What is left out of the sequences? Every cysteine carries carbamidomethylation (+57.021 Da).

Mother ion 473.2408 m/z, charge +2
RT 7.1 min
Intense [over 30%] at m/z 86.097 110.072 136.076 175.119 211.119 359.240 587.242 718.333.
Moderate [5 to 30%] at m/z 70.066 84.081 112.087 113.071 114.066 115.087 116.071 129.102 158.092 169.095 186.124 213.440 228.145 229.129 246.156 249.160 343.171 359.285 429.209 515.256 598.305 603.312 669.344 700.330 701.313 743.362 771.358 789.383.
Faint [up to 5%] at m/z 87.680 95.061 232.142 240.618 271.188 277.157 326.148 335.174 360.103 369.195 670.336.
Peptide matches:
1. ARDEDIAR, 99%
Modifications: none | Formula: C37H64N14O15 | Calculated mass: 944.4676 Da | Explained intensity: 64% | Bond coverage: 5 of 7 | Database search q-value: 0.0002 | Neutral mass: 944.467 Da | Stretches of unproven order: A1-R2, E4-D5
Fragment assignments: 86.097 [imm L/I] | 112.087 [imm R-17] | 158.092 [y1-17] | 175.119 [y1] | 211.119 [b2-17] | 228.145 [b2] | 229.129 [y2-17] | 246.156 [y2] | 326.148 [b3-17] | 343.171 [b3] | 359.240 [y3] | 360.103 [DED internal] | 429.209 [y7-17(2+)] | 587.242 [b5] | 603.312 [y5] | 700.330 [b6] | 701.313 [y6-17] | 718.333 [y6] | 743.362 [a7] | 771.358 [b7]

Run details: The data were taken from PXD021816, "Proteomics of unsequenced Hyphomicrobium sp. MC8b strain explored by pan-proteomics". Taxonomy: Hyphomicrobium sp. MC8b. Sample conditions: strain: MC8b; material: cells; medium: mineral minimal medium; time: exponential phase; genome: PRJEB40967. Proteolysis was carried out with trypsin. Instrument of acquisition: Q Exactive HF.